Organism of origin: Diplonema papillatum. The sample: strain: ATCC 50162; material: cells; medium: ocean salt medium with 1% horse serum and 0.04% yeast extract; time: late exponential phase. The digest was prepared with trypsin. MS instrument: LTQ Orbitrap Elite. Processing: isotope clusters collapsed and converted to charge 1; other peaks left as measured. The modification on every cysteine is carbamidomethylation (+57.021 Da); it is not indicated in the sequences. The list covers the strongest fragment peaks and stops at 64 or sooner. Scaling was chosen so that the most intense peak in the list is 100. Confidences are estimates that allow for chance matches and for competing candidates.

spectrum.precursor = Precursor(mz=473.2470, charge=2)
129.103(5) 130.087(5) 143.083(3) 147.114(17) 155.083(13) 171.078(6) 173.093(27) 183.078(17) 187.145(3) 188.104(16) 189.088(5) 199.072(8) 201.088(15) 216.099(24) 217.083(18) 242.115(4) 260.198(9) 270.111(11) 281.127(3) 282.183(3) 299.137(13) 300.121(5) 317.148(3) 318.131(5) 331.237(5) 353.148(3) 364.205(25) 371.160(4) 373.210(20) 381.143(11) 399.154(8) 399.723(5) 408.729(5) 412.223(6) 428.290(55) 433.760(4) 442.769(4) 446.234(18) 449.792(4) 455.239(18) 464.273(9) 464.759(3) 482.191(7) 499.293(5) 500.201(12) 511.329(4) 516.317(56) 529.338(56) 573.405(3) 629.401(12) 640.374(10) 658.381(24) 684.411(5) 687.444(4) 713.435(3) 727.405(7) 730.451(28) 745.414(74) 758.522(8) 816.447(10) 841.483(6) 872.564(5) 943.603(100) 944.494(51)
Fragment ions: 745.414 = y7, 529.338 = y5, 428.290 = y4, 173.093 = a2, 364.205 = y7-H2O++, 658.381 = y6, 373.210 = y7++, 217.083 = internal SE, 147.114 = y1, 183.078 = b2-H2O, 201.088 = b2, 500.201 = b5-H2O, 270.111 = b3-H2O, 816.447 = y8, 640.374 = y6-H2O, 260.198 = y2, 199.072 = internal SE-H2O, 399.154 = b4-H2O, 727.405 = y7-H2O, 189.088 = internal SE-CO, 331.237 = y3, 408.729 = y8++, 130.087 = y1-NH3, 129.103 = y1-H2O, 399.723 = y8-H2O++, 318.131 = internal SET, 300.121 = internal SET-H2O, 511.329 = y5-H2O, 282.183 = internal PAL
Candidate: EASETPALK [very strong]
Mass error: -2.1 ppm
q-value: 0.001
Precursor neutral mass: 944.479 Da
Order not fixed by the main ion series: none